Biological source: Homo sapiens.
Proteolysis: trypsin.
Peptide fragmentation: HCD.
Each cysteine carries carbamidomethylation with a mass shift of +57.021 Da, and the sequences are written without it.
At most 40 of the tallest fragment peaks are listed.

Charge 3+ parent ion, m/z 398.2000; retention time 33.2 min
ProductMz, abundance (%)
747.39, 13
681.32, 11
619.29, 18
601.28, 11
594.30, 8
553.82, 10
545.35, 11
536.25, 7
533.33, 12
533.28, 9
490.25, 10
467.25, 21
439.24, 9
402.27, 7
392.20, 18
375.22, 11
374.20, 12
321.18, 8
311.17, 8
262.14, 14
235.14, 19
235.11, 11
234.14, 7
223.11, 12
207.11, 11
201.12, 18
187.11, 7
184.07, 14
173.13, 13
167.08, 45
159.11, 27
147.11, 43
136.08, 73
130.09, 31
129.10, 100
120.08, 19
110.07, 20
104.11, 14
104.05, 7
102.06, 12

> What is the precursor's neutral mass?
The expression (m/z − 1.00728) × 3 evaluates to 1191.578 Da.

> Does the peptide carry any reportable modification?
None.

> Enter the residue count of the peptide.
Peptide length = 10 residues.

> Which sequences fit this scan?
- QMSVKEDLDK | 99%

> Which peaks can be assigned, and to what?
102.06: immonium E, 104.05: immonium M, 129.10: y1-H2O, 130.09: y1-NH3, 147.11: y1, 262.14: y2, 374.20: y6 2+, 375.22: y3, 392.20: p-H2O 3+, 467.25: y8 2+, 490.25: y4, 601.28: y5-H2O, 619.29: y5, 747.39: y6